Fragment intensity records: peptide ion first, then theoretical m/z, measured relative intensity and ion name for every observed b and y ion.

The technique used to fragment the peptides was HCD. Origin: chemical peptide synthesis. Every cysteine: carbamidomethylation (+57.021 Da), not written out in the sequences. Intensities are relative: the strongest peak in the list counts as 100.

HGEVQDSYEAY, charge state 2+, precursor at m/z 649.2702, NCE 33
182.081 100 y(1)
195.088 9 b(2)
253.118 42 y(2)
276.132 5 b(5)^2
324.130 17 b(3)
333.646 4 b(6)^2
377.162 8 b(7)^2
423.199 30 b(4)
458.693 1 b(8)^2
551.257 25 b(5)
666.284 39 b(6)
753.316 66 b(7)
916.380 42 b(8)
1045.422 48 b(9)
1116.459 13 b(10)

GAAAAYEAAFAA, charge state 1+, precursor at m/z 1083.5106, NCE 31
200.103 23 b(3)
271.140 77 b(4)
342.177 100 b(5)
505.241 49 b(6)
634.283 81 b(7)
705.320 73 b(8)
776.357 46 b(9)
923.426 20 b(10)

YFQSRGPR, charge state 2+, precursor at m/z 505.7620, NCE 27
175.119 53 y(1)
272.172 11 y(2)
311.139 92 b(2)
329.193 100 y(3)
350.696 19 y(6)^2
424.230 25 y(7)^2
439.198 22 b(3)
572.326 17 y(5)
682.331 75 b(5)
700.385 17 y(6)
836.405 42 b(7)

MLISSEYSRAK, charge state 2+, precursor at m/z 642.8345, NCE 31
147.113 4 y(1)
245.132 68 b(2)
358.216 9 b(3)
420.714 4 y(7)^2
445.248 4 b(4)
461.283 6 y(4)
464.230 12 y(8)^2
520.772 28 y(9)^2
577.314 10 y(10)^2
624.346 14 y(5)
753.389 9 y(6)
840.421 32 y(7)
927.453 100 y(8)
1040.537 49 y(9)
1067.519 2 b(9)
1153.621 4 y(10)

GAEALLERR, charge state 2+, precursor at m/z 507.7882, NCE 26
129.066 16 b(2)
175.119 44 y(1)
258.108 19 b(3)
329.146 23 b(4)
331.220 100 y(2)
343.719 3 y(5)^2
379.238 80 y(6)^2
442.230 22 b(5)
443.759 17 y(7)^2
460.263 7 y(3)
555.314 19 b(6)
573.347 15 y(4)
684.356 29 b(7)
686.431 8 y(5)
757.468 6 y(6)
840.457 40 b(8)
886.510 3 y(7)